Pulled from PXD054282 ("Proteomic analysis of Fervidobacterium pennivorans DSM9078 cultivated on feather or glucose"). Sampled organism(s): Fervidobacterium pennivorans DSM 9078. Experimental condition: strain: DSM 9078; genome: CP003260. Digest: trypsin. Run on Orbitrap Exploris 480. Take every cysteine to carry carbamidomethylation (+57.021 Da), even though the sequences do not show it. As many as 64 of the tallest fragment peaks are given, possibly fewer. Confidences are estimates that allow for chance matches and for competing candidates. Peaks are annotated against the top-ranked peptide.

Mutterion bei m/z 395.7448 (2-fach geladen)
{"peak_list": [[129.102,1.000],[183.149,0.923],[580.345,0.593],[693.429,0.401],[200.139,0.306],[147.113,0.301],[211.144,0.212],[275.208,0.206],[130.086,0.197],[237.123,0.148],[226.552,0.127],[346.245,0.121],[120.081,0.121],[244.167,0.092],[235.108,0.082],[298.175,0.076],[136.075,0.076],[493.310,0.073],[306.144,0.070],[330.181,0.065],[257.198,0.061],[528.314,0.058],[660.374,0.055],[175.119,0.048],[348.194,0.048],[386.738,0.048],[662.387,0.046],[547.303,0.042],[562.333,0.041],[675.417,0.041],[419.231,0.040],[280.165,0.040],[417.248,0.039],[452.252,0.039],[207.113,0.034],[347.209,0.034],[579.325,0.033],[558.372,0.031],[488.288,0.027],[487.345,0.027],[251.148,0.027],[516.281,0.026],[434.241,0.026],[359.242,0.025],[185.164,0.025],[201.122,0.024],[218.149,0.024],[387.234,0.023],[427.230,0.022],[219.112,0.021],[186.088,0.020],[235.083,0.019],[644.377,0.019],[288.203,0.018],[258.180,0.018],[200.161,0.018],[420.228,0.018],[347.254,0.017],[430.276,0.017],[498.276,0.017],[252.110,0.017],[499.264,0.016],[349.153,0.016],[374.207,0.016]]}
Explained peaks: 147.113 (y1+ +K), 275.208 (y2+ +K), 346.245 (y3+ +A), 493.310 (y4+ +F), 580.345 (y5+ +S), 693.429 (y6+ +L), 211.144 (b2+ +PL), 298.175 (b3+ +S), 516.281 (b5+ +FA), 644.377 (b6+ +K), 129.102 (y1-H2O+), 130.086 (y1-NH3+), 257.198 (y2-H2O+), 258.180 (y2-NH3+), 562.333 (y5-H2O+), 675.417 (y6-H2O+), 280.165 (b3-H2O+), 427.230 (b4-H2O+), 498.276 (b5-H2O+), 183.149 (a2+), 488.288 (a5+), 386.738 (p-H2O++), 387.234 (p-NH3++), 200.139 (internal AK), 201.122 (internal LS), 207.113 (internal SF-CO), 219.112 (internal FA), 235.108 (internal SF), 306.144 (internal SFA), 330.181 (internal LSF-H2O), 347.209 (internal FAK), 348.194 (internal LSF), 419.231 (internal LSFA), 434.241 (internal SFAK), 120.081 (imm F)
Putative peptide: PLSFAKK
Reliability: 0.99
Next best: none
Mods: none
Molecular formula: C38H63N9O9
Calculated monoisotopic mass: 789.4749 Da
Backbone bonds with an ion: 6 of 6
Protein: TIGR00153 family protein (Ferpe_1754, H9UE64)
Neutral mass: 789.475 Da
Residues the ladder does not order: none